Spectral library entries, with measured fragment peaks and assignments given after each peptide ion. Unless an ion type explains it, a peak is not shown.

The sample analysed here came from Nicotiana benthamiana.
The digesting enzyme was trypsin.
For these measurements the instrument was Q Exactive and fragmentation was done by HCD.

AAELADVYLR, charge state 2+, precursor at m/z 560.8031
158.091 ... 104 <y1-NH3>
175.119 ... 538 <y1>
271.175 ... 66 <y2-NH3>
272.124 ... 377 <b3>
286.140 ... 43 <int. ADV>
288.202 ... 90 <y2>
385.207 ... 68 <b4>
451.266 ... 213 <y3>
550.336 ... 342 <y4>
665.364 ... 538 <y5>
736.401 ... 999 <y6>
849.487 ... 589 <y7>
960.511 ... 87 <y8-H2O>
978.524 ... 257 <y8>
Confidence: almost certain

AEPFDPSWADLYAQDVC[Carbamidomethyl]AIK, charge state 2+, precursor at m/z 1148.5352
217.133 ... 173 <int. PF-CO>
245.127 ... 49 <int. PF>
260.195 ... 54 <y2>
298.139 ... 60 <b3>
331.235 ... 66 <y3>
360.154 ... 999 <int. PFD>
442.208 ... 58 <int. PSWA>
491.265 ... 110 <y4>
544.238 ... 52 <int. PFDPS>
557.235 ... 73 <int. PSWAD>
590.339 ... 49 <y5>
670.322 ... 54 <int. PSWADL>
705.359 ... 113 <y6>
833.409 ... 132 <y7>
868.920 ... 150 <y15^2>
904.454 ... 274 <y8>
912.392 ... 59 <b8-H2O>
930.408 ... 51 <b8>
1048.486 ... 252 <y18^2>
1067.514 ... 361 <y9>
1180.604 ... 132 <y10>
1295.628 ... 332 <y11>
1366.672 ... 306 <y12>
1552.748 ... 150 <y13>
1591.721 ... 64 <b14>
1736.828 ... 644 <y15>
1851.858 ... 78 <y16>
Confidence: almost certain

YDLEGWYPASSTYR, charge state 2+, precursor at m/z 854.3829
159.091 ... 98 <imm(W)>
169.096 ... 34 <int. PA>
175.119 ... 138 <y1>
201.123 ... 86 <int. DL-CO>
229.117 ... 37 <int. DL>
244.108 ... 57 <int. GW>
251.101 ... 82 <a2>
279.097 ... 215 <b2>
373.151 ... 35 <int. EGW>
392.182 ... 92 <b3>
521.227 ... 43 <b4>
536.212 ... 33 <int. EGWY>
578.245 ... 35 <b5>
613.292 ... 43 <y5>
684.324 ... 33 <y6>
781.383 ... 999 <y7>
927.424 ... 43 <y8-NH3>
944.447 ... 563 <y8>
1130.527 ... 119 <y9>
1187.544 ... 504 <y10>
1269.543 ... 41 <b11>
1316.578 ... 129 <y11>
1429.673 ... 48 <y12>
Confidence: almost certain

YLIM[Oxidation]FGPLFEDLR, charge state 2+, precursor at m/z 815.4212
175.118 ... 479 <y1>
249.160 ... 467 <a2>
277.155 ... 753 <b2>
288.203 ... 457 <y2>
390.240 ... 190 <b3>
889.475 ... 498 <y7>
946.499 ... 999 <y8>
1093.555 ... 859 <y9>
1176.605 ... 366 <y10-CH4SO>
1240.610 ... 507 <y10>
Confidence: almost certain

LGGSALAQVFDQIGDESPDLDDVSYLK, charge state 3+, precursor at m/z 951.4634
173.055 ... 79 <int. GD>
185.092 ... 100 <int. SP>
213.087 ... 72 <int. PD>
244.092 ... 179 <int. DQ>
260.198 ... 137 <y2>
299.173 ... 67 <int. AQV>
300.121 ... 115 <int. SPD>
389.130 ... 78 <int. GDES>
391.160 ... 188 <int. FDQ>
499.290 ... 130 <b6>
510.294 ... 235 <y4>
556.228 ... 148 <int. PDLDD>
570.326 ... 90 <b7>
582.792 ... 365 <y10^2>
609.363 ... 131 <y5>
626.315 ... 107 <y11^2>
698.387 ... 185 <b8>
724.393 ... 92 <y6>
797.454 ... 216 <b9>
839.425 ... 185 <y7>
944.530 ... 91 <b10>
1059.560 ... 96 <b11>
1067.534 ... 129 <y9>
1068.532 ... 153 <y9 M+1>
1164.577 ... 999 <y10>
1187.610 ... 257 <b12>
1251.618 ... 297 <y11>
1300.679 ... 126 <b13>
1552.702 ... 369 <y14>
1665.810 ... 104 <y15>
Confidence: almost certain